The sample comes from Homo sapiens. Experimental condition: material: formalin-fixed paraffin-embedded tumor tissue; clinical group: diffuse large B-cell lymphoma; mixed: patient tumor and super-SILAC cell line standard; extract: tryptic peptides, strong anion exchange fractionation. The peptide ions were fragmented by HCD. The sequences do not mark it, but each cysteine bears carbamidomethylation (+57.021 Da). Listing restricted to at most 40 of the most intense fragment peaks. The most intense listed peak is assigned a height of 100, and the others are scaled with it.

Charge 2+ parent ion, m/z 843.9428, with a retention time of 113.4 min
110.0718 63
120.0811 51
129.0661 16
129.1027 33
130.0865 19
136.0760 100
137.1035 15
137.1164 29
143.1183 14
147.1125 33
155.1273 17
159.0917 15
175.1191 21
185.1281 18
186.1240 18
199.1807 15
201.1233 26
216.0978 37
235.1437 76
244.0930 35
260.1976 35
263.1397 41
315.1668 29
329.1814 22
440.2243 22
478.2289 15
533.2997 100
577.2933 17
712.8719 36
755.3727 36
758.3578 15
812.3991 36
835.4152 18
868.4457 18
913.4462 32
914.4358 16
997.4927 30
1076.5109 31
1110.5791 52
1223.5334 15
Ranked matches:
#1 YVTNVLEINHEDLK, firm
Calculated mass: 1685.8625 Da | Source protein: E3 ubiquitin-protein ligase UBR4 (UBR4, Q5T4S7) | Location: 2087-2100 | Precursor neutral mass: 1685.871 Da
Peak assignments:
110.0718 63 Imm-H
120.0811 51 n/a
129.0661 16 n/a
129.1027 33 y1-H2O
130.0865 19 y1-NH3
136.0760 100 Imm-Y
137.1035 15 n/a
137.1164 29 n/a
143.1183 14 n/a
147.1125 33 y1
155.1273 17 n/a
159.0917 15 n/a
175.1191 21 n/a
185.1281 18 n/a
186.1240 18 n/a
199.1807 15 n/a
201.1233 26 internal-VT
216.0978 37 internal-TN
235.1437 76 a2
244.0930 35 n/a
260.1976 35 y2
263.1397 41 b2
315.1668 29 internal-VTN
329.1814 22 n/a
440.2243 22 n/a
478.2289 15 b4
533.2997 100 n/a
577.2933 17 b5
712.8719 36 y12^2
755.3727 36 y6
758.3578 15 n/a
812.3991 36 n/a
835.4152 18 precursor-NH3^2
868.4457 18 y7
913.4462 32 n/a
914.4358 16 n/a
997.4927 30 y8
1076.5109 31 n/a
1110.5791 52 y9
1223.5334 15 n/a